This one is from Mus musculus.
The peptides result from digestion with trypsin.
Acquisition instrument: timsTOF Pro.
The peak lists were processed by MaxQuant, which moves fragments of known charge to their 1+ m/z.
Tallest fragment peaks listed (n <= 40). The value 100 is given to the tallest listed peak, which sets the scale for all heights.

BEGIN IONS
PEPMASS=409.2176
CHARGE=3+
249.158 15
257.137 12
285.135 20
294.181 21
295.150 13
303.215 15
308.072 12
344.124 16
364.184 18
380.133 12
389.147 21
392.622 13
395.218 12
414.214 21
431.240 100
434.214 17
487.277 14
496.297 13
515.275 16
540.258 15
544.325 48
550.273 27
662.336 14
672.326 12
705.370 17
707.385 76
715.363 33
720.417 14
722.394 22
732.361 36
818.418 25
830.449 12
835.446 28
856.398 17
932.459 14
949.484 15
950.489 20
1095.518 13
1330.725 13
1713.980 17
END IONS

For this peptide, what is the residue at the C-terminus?
K, that is, lysine.

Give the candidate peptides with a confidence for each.
LYNQYIHFK [confident]

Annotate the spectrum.
249.158	a2
257.137	internal HF-CO
285.135	internal HF
294.181	y2
414.214	y3-NH3
431.240	y3
544.325	y4
707.385	y5
818.418	y6-NH3
835.446	y6
932.459	b7
949.484	y7
1095.518	y8-NH3

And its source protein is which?
Microtubule-actin cross-linking factor 1, isoforms 1/2/3/4 (Macf1, Q9QXZ0), residues 352 to 360.

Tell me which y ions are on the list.
y2, y3, y4, y5, y6 and y7.